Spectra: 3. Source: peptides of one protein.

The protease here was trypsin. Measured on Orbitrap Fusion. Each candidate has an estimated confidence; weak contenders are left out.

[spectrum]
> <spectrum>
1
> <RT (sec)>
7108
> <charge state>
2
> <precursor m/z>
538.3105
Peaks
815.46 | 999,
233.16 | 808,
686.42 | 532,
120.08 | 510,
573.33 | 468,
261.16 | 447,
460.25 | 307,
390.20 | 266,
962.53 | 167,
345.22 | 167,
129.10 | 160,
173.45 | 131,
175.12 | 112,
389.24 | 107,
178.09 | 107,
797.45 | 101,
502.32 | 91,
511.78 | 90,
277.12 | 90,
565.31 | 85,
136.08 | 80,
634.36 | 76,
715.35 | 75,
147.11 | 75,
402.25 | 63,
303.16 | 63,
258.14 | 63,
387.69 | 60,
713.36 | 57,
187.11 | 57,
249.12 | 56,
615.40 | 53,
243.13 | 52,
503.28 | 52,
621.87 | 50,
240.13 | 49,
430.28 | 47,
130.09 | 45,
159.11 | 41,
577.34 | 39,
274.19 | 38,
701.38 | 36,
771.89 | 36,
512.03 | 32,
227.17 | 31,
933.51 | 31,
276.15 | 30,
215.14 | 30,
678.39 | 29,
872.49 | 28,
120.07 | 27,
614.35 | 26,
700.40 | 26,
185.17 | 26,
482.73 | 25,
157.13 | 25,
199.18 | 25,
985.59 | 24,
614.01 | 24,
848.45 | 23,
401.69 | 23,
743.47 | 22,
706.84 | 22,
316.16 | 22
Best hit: LFELIDAVR
Confidence: secure
Interpreted peaks: 175.12 (y1); 274.19 (y2); 345.22 (y3); 460.25 (y4); 573.33 (y5); 686.42 (y6); 815.46 (y7); 962.53 (y8); 261.16 (b2); 390.20 (b3); 503.28 (b4); 797.45 (y7-H2O); 233.16 (a2); 199.18 (int. LI-CO); 215.14 (int. EL-CO); 227.17 (int. LI); 243.13 (int. EL); 249.12 (int. FE-CO); 277.12 (int. FE); 120.08 (Imm-F)

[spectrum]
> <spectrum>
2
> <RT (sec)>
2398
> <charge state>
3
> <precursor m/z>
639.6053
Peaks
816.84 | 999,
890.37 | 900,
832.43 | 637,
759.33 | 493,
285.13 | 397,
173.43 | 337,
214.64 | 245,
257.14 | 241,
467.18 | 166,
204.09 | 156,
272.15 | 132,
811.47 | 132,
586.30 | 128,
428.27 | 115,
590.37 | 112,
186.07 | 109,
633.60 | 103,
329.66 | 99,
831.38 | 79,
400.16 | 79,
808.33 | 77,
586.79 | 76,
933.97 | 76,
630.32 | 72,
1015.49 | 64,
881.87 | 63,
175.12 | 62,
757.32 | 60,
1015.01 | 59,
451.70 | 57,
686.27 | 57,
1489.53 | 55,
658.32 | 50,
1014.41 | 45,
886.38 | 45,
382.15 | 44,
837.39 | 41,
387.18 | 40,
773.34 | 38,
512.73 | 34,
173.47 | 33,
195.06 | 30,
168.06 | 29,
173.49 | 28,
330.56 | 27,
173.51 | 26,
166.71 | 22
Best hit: HFDGTQAEEEDDDRPR
Confidence: secure
Interpreted peaks: 175.12 (y1); 428.27 (y3); 214.64 (y3(2+)); 272.15 (y4(2+)); 658.32 (y5); 329.66 (y5(2+)); 773.34 (y6); 387.18 (y6(2+)); 451.70 (y7(2+)); 759.33 (y13(2+)); 816.84 (y14(2+)); 890.37 (y15(2+)); 285.13 (b2); 400.16 (b3); 757.32 (b7); 886.38 (b8); 1489.53 (b13); 1014.41 (y8-NH3); 808.33 (y14-NH3(2+)); 881.87 (y15-NH3(2+)); 382.15 (b3-H2O); 257.14 (a2); 633.60 (parent-H2O(3+))

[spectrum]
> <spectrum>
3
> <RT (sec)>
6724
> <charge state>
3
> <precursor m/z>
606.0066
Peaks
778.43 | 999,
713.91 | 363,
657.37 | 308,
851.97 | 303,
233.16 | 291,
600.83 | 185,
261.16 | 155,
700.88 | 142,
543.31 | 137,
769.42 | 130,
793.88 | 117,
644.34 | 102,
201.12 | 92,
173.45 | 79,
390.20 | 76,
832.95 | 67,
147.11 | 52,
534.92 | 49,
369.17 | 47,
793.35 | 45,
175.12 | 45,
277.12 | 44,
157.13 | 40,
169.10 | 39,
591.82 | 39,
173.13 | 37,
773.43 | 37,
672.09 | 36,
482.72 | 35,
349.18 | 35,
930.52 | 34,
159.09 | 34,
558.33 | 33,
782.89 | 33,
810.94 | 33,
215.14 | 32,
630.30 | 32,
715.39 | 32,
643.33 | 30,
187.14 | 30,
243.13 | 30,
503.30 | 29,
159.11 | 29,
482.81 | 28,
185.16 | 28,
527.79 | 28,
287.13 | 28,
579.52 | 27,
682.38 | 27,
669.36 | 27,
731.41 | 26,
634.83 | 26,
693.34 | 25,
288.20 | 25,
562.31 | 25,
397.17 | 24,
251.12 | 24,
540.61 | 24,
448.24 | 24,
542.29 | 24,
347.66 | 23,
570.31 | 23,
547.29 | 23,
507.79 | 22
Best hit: LFELIDAVRQNQTLR
Confidence: secure
Interpreted peaks: 175.12 (y1); 288.20 (y2); 507.79 (y8(2+)); 543.31 (y9(2+)); 600.83 (y10(2+)); 657.37 (y11(2+)); 713.91 (y12(2+)); 778.43 (y13(2+)); 851.97 (y14(2+)); 261.16 (b2); 390.20 (b3); 591.82 (y10-H2O(2+)); 769.42 (y13-H2O(2+)); 233.16 (a2); 187.14 (int. TL-CO); 215.14 (int. TL); 243.13 (int. EL); 277.12 (int. FE)

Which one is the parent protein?
GTPase Der (der, A0ABV2FV61, Enterocloster citroniae).

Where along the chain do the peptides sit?
HFDGTQAEEEDDDRPR (164-179), LFELIDAVR (341-349), LFELIDAVRQNQTLR (341-355).

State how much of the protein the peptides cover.
31 of 442 residues covered (7%).